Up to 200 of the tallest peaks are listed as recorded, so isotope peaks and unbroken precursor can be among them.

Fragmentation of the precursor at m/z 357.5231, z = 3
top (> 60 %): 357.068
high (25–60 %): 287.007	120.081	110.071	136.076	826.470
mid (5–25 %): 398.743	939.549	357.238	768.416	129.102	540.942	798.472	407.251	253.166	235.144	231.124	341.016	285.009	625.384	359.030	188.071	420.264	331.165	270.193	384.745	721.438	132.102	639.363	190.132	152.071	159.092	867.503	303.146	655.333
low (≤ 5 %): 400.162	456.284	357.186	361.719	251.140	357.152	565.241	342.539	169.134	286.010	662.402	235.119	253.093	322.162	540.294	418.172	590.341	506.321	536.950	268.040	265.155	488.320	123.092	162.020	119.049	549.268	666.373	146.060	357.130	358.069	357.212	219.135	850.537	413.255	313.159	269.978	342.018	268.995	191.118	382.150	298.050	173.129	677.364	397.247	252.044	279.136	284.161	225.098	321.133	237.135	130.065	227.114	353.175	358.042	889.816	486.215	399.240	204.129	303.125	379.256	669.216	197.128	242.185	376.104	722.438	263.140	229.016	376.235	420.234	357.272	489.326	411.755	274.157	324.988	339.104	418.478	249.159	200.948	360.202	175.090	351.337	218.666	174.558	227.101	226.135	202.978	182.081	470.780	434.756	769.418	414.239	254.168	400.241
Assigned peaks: y2 at 303.146, y3 at 418.172, y4 at 565.241, b2 at 270.193, b3 at 407.251, b3^2+ at 204.129, b4 at 506.321, b6 at 768.416, y3-H2O at 400.162, b2-NH3 at 253.166, a3 at 379.256, immonium H at 110.071, immonium F at 120.081, b2-NH3 isotope at 254.168, b6 isotope at 769.418
Call: IRHVFDHF
Estimated confidence: almost certain, 98%
Formula: C51H71N15O11
Monoisotopic mass: 1069.5457 Da
Precursor mass error: +1.6 ppm
Matched intensity: 18%
Protein: Tumor necrosis factor alpha-induced protein 8-like protein 2 (TNFAIP8L2, Q6P589)
Residues: 143-150
Species: Homo sapiens
Measured neutral mass: 1069.547 Da
Residues whose order the peaks leave open: I1-R2, H7-F8

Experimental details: The sample was sourced from Homo sapiens. Experimental condition: material: primary tumor tissue (colon); clinical group: colorectal adenocarcinoma; extract: HLA class I peptides (W6/32 immunoprecipitation). The experiment did not involve protease digestion of the sample. Source instrument: Orbitrap Ascend.